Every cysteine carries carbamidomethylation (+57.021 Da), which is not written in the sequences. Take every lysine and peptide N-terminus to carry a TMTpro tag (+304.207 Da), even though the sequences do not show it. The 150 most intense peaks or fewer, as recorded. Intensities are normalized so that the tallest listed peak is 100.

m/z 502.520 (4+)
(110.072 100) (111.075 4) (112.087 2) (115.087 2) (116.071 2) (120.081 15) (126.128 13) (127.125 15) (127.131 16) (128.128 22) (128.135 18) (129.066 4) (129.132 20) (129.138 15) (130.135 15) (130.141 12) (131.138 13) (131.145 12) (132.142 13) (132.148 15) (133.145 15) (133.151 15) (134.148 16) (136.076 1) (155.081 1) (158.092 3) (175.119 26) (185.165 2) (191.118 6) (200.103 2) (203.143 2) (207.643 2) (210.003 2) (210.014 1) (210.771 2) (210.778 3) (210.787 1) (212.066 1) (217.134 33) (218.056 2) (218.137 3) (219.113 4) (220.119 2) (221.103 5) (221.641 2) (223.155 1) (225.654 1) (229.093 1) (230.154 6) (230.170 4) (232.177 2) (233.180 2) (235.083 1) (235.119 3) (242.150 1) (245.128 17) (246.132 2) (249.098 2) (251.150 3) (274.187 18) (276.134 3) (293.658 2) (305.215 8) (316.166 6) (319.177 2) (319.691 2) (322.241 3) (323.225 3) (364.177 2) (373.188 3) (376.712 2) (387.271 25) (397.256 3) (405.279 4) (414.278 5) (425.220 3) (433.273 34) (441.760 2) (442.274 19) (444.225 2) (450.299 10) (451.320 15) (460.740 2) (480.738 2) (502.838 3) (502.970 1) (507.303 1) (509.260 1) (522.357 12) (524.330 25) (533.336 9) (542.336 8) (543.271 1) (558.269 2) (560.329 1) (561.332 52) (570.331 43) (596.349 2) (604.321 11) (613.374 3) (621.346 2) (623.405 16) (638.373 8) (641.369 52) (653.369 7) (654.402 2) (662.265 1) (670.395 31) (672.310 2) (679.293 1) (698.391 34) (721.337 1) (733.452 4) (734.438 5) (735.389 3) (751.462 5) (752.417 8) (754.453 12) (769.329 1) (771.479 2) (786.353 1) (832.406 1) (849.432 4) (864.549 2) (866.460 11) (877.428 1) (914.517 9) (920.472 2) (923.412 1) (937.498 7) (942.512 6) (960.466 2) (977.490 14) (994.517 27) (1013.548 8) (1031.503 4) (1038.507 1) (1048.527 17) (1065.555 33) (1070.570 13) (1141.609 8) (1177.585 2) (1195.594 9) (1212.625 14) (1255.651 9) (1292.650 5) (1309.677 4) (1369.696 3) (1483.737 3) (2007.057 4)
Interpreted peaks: 175.119 = y1, 274.187 = y2, 387.271 = y3, 524.330 = y4, 638.373 = y5, 319.691 = y5++, 752.417 = y6, 376.712 = y6++, 866.460 = y7, 937.498 = y8, 994.517 = y9, 1065.555 = y10, 1212.625 = y11, 1309.677 = y12, 433.273 = b1, 561.332 = b2, 698.391 = b3, 942.512 = b5, 1013.548 = b6, 1070.570 = b7, 1141.609 = b8, 1255.651 = b9, 1369.696 = b10, 1483.737 = b11, 158.092 = y1-NH3, 507.303 = y4-NH3, 621.346 = y5-NH3, 735.389 = y6-NH3, 849.432 = y7-NH3, 425.220 = y7-NH3++, 920.472 = y8-NH3, 460.740 = y8-NH3++, 977.490 = y9-NH3, 1048.527 = y10-NH3, 1195.594 = y11-NH3, 1292.650 = y12-NH3, 405.279 = a1, 533.336 = a2, 670.395 = a3, 914.517 = a5, 2007.057 = prec, 129.066 = internal-AG, 191.118 = internal-FA-CO, 200.103 = internal-AGA, 217.134 = internal-PF-CO, 219.113 = internal-FA, 223.155 = internal-HL-CO, 229.093 = internal-NN, 235.119 = internal-HP, 245.128 = internal-PF, 251.150 = internal-HL, 276.134 = internal-FAG, 316.166 = internal-PFA, 373.188 = internal-PFAG, 444.225 = internal-PFAGA, 558.269 = internal-PFAGAN, 110.072 = immonium H, 112.087 = immonium R-NH3, 120.081 = immonium F, 305.215 = tag ion, 126.128 = reporter ion, 127.125 = reporter ion, 127.131 = reporter ion, 128.128 = reporter ion, 128.135 = reporter ion, 129.132 = reporter ion, 129.138 = reporter ion, 130.135 = reporter ion, 130.141 = reporter ion, 131.138 = reporter ion, 131.145 = reporter ion, 132.142 = reporter ion, 132.148 = reporter ion, 133.145 = reporter ion, 133.151 = reporter ion, 134.148 = reporter ion, 111.075 = immonium H iso1, 218.137 = internal-PF-CO iso1, 246.132 = internal-PF iso1
Candidate peptides:
1. QQHPFAGANNNHLVR, 0.99
PTMs: only the fixed ones; Theoretical neutral mass: 2006.0519 Da; Matched intensity: 74%; Bond coverage: 14 of 14; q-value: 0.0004

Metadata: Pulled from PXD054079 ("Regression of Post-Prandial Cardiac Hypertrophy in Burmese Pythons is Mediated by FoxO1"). Sample source (organism): Python bivittatus. Conditions of this sample: material: heart ventricle tissue; mixed: pooled feeding timepoints (TMT multiplex). Proteolysis: trypsin. Note that the instrument was Q Exactive HF-X. Fragment peaks have been charge-reduced to 1+ wherever their charge could be determined.